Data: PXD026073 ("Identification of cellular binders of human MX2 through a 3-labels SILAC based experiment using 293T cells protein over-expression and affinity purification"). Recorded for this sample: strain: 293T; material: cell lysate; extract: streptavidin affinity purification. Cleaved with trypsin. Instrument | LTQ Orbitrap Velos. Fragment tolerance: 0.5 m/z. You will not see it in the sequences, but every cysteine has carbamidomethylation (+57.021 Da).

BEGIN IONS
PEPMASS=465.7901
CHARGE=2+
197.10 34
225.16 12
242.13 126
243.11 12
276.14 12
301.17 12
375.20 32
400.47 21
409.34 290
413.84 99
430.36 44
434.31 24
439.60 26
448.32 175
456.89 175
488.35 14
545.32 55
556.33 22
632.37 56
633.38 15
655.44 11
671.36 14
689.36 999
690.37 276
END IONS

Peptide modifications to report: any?
No, none to report.

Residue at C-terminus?
Arginine (R).

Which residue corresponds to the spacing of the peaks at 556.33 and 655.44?
The spacing of 99.11 matches valine (V), whose residue mass is 99.07.

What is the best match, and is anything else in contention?
KLGSAVVTR (confidence 98%)

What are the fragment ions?
225.16: b(2)-17
242.13: b(2)
276.14: y(2)
375.20: y(3)
456.89: p-18^2+
545.32: y(5)
556.33: b(6)
632.37: y(6)
633.38: y(6) isotope
655.44: b(7)
671.36: y(7)-18
689.36: y(7)
690.37: y(7) isotope

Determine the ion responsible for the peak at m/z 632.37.
The identity of the m/z 632.37 peak is y(6): the last 6 residues (SAVVTR), charge 1+.

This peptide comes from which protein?
Delta-1-pyrroline-5-carboxylate synthase (ALDH18A1, P54886), residues 76 to 84.

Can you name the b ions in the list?
b2, b6 and b7.

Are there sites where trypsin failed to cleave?
It contains 1, located after K1.